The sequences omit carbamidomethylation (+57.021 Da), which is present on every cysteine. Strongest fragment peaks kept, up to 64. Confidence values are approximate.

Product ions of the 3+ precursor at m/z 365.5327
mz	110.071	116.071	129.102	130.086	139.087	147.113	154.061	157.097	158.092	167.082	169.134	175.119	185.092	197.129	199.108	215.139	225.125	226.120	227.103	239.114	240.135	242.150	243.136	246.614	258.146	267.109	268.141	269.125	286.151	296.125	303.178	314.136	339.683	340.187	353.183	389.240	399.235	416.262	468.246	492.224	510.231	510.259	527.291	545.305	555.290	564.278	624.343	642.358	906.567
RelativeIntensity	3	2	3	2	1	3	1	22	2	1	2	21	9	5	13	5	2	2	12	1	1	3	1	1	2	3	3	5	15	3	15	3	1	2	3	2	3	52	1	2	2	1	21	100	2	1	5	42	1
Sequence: HEKDPVLEK, 0.90
Mods: none | Matched intensity: 6% | Backbone bonds with an ion: 4 of 8 | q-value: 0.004 | Residues the ladder does not order: H1-E2, K3-D4, P5-V6, L7-E8
Matched peaks: {"y1": 147.113, "y3": 389.240, "b2": 267.109, "b4": 510.231, "y1-H2O": 129.102, "y1-NH3": 130.086, "y2-H2O": 258.146, "b4-H2O": 492.224, "b4-H2O²⁺": 246.614, "a2": 239.114, "imm H": 110.071}

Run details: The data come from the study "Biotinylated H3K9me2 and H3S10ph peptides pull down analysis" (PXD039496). Organism of origin: Mus musculus. Conditions of this sample: strain: EGFP-SSC cell line; material: spermatogonial stem cell lysate; time: 48 h differentiation co-culture; extract: biotin-streptavidin peptide pull-down, on-bead digest. The enzyme used for digestion was trypsin. Spectrometer: Orbitrap Fusion Lumos. These are deconvoluted peaks, so an ion of higher charge, the precursor included, can appear at its 1+ m/z.